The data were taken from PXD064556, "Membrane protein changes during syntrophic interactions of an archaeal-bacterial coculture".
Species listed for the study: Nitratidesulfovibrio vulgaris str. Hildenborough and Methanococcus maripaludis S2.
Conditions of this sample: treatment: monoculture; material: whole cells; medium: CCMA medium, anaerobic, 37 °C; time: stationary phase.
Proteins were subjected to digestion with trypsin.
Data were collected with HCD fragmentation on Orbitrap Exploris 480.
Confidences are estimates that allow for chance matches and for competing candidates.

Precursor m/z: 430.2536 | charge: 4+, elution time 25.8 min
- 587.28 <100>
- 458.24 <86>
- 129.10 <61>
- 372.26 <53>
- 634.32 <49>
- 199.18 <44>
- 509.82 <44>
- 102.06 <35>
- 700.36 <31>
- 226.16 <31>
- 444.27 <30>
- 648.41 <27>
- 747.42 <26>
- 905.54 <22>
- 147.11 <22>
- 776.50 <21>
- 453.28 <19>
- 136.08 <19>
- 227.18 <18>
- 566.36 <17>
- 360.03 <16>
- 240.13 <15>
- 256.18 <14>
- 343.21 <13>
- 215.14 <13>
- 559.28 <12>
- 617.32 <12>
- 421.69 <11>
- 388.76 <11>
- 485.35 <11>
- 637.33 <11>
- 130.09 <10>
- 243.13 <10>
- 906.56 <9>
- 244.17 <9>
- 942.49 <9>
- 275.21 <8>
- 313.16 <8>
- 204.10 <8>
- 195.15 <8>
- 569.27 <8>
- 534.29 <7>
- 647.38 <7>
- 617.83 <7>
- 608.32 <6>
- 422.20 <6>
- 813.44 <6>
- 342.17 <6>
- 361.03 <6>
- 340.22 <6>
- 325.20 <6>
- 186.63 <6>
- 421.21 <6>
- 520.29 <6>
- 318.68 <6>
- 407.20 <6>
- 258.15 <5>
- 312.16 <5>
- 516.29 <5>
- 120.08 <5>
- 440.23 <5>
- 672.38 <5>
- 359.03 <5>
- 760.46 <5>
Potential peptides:
* RVSDELIEKYLPKK (confident)
Mods: none | Chemical formula: C78H132N20O23 | Calculated monoisotopic mass: 1716.9774 Da | Mass error: +4.6 ppm | Matched intensity: 80% | Precursor neutral mass: 1716.985 Da
Fragment annotation:
- 587.28 <100> [b5+]
- 458.24 <86> [b4+]
- 129.10 <61> [y1-H2O+]
- 372.26 <53> [y3+]
- 634.32 <49> [?]
- 199.18 <44> [int(LI-CO)]
- 509.82 <44> [y8++]
- 102.06 <35> [imm(E)]
- 700.36 <31> [b6+]
- 226.16 <31> [int(PK)]
- 444.27 <30> [y7-H2O++]
- 648.41 <27> [y5+]
- 747.42 <26> [?]
- 905.54 <22> [y7+]
- 147.11 <22> [y1+]
- 776.50 <21> [y6+]
- 453.28 <19> [y7++]
- 136.08 <19> [imm(Y)]
- 227.18 <18> [int(LI)]
- 566.36 <17> [y9++]
- 360.03 <16> [?]
- 240.13 <15> [int(EK-H2O)]
- 256.18 <14> [b2+]
- 343.21 <13> [b3+]
- 215.14 <13> [int(EL-CO)]
- 559.28 <12> [a5+]
- 617.32 <12> [b10++]
- 421.69 <11> [?]
- 388.76 <11> [y6++]
- 485.35 <11> [y4+]
- 637.33 <11> [?]
- 130.09 <10> [y1-NH3+]
- 243.13 <10> [int(EL)]
- 906.56 <9> [?]
- 244.17 <9> [?]
- 942.49 <9> [b8+]
- 275.21 <8> [y2+]
- 313.16 <8> [?]
- 204.10 <8> [?]
- 195.15 <8> [?]
- 569.27 <8> [b5-H2O+]
- 534.29 <7> [int(IEKY)]
- 647.38 <7> [?]
- 617.83 <7> [?]
- 608.32 <6> [b10-H2O++]
- 422.20 <6> [?]
- 813.44 <6> [b7+]
- 342.17 <6> [b6-NH3++]
- 361.03 <6> [?]
- 340.22 <6> [y8+++]
- 325.20 <6> [b3-H2O+]
- 186.63 <6> [y3++]
- 421.21 <6> [int(EKY)]
- 520.29 <6> [?]
- 318.68 <6> [?]
- 407.20 <6> [?]
- 258.15 <5> [int(EK)]
- 312.16 <5> [?]
- 516.29 <5> [?]
- 120.08 <5> [?]
- 440.23 <5> [b4-H2O+]
- 672.38 <5> [?]
- 359.03 <5> [?]
- 760.46 <5> [?]